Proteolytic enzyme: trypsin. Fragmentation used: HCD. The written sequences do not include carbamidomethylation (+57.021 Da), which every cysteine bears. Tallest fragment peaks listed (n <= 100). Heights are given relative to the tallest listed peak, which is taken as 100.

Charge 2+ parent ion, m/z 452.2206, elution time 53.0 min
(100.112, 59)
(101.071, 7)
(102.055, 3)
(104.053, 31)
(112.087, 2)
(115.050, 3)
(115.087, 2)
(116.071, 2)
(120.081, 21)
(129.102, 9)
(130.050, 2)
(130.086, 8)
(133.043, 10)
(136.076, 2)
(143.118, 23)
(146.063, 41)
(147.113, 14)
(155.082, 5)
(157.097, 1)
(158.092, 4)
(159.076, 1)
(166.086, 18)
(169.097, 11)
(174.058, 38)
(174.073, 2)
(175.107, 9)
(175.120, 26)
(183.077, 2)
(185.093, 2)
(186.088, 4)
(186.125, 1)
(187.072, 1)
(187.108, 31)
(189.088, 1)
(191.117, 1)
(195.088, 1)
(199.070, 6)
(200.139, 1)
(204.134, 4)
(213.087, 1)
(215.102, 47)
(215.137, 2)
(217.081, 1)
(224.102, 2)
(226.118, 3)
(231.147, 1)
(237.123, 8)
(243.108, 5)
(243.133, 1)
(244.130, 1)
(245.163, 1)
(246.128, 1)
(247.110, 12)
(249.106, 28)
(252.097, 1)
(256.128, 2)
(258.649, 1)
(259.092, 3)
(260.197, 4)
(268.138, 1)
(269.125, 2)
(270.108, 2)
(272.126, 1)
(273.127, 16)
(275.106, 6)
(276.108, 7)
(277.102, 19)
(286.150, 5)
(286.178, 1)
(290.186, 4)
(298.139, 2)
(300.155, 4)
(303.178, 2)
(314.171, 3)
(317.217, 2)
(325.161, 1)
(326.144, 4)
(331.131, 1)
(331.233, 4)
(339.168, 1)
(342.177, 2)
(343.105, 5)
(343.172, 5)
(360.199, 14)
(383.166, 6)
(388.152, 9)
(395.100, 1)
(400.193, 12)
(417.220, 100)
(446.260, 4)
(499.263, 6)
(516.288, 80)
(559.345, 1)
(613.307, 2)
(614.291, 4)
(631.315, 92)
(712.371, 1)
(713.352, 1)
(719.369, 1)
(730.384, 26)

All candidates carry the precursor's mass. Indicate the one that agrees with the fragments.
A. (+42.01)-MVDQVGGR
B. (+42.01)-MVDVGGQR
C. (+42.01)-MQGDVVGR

Choice B ((+42.01)-MVDVGGQR). Series b and y, matched ions: 8 for A, 11 for B and 3 for C.

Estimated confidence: 99%
Fragment annotation:
immonium Q 101.07
immonium M 104.05
immonium R-NH3 112.09
int. GG 115.05
int. VG-CO 129.10
a(1) 146.06
int. VG 157.10
y(1)-NH3 158.09
b(1) 174.06
y(1) 175.12
int. GQ 186.09
int. VD-CO 187.11
int. VD 215.10
int. GGQ 243.11
y(5)^2 258.65
int. DVG 272.13
b(2) 273.13
y(2)-NH3 286.15
y(2) 303.18
int. VDV 314.17
int. VGGQ 342.18
y(3)-NH3 343.17
y(3) 360.20
b(3) 388.15
y(4)-NH3 400.19
y(4) 417.22
y(5)-NH3 499.26
y(5) 516.29
y(6)-H2O 613.31
y(6)-NH3 614.29
y(6) 631.32
y(7)-H2O 712.37
y(7)-NH3 713.35
y(7) 730.38